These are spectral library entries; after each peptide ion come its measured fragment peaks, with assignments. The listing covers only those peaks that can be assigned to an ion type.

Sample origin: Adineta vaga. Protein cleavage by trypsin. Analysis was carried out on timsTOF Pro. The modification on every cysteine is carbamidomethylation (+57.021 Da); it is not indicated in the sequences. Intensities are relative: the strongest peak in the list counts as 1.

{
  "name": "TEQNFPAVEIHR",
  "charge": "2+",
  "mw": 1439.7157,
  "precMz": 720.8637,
  "mz_array": [312.179, 390.180, 411.235, 425.261, 456.171, 473.201, 484.768, 485.270, 519.224, 554.304, 592.272, 596.820, 597.313, 602.260, 603.249, 605.823, 620.268, 653.372, 670.345, 712.355, 724.407, 804.442, 821.464, 859.434, 887.432, 968.533, 1082.580, 1193.604, 1210.628, 1211.631],
  "intensity_array": [0.05, 0.08, 0.02, 0.06, 0.04, 0.15, 0.02, 0.02, 0.02, 0.14, 0.06, 0.09, 0.11, 0.05, 0.07, 0.07, 0.27, 0.06, 0.03, 0.12, 0.07, 0.06, 1.00, 0.02, 0.03, 0.19, 0.08, 0.04, 0.03, 0.04],
  "ion": ["y2", "internal-QNF", "y7(2+)", "y3", "b4-17", "b4", "y8(2+)", "y8(2+) M+1", "internal-EQNF", "y4", "a5", "y10-18(2+)", "y10-17(2+)", "b5-18", "b5-17", "y10(2+)", "b5", "y5", "y11(2+)", "precursor-17(2+)", "y6", "y7-17", "y7", "a8", "b8", "y8", "y9", "y10-17", "y10", "y10 M+1"]
}
Match confidence: very strong